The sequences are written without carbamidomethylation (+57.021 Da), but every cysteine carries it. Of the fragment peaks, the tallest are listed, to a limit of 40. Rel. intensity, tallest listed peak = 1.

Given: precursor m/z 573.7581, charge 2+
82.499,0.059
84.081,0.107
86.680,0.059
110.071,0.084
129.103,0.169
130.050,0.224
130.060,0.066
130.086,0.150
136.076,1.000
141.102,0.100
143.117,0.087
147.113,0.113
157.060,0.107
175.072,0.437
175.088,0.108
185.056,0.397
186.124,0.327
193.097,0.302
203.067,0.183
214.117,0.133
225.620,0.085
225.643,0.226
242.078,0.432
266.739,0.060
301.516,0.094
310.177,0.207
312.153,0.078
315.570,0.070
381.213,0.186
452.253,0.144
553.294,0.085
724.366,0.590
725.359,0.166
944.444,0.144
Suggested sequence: DSGYGNTAAYK
Conf.: 99%
Chemical formula: C49H71N13O19 | Monoisotopic mass: 1145.4989 Da | Cleavages seen: 7 of 10 | Protein's organism: Streptomyces peucetius
Annotated peaks:
84.081	imm(K-NH3)
129.103	y1-H2O
130.086	y1-NH3
136.076	imm(Y)
147.113	y1
175.072	a2
185.056	b2-H2O
203.067	b2
242.078	b3-H2O
310.177	y2
381.213	y3
452.253	y4
553.294	y5
724.366	y7
944.444	y9

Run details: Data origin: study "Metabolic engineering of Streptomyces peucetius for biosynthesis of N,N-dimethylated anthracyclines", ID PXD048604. The biological source of the sample is Streptomyces peucetius subsp. caesius. The peptides result from digestion with trypsin. For these measurements the instrument was Q Exactive HF and fragmentation was done by HCD.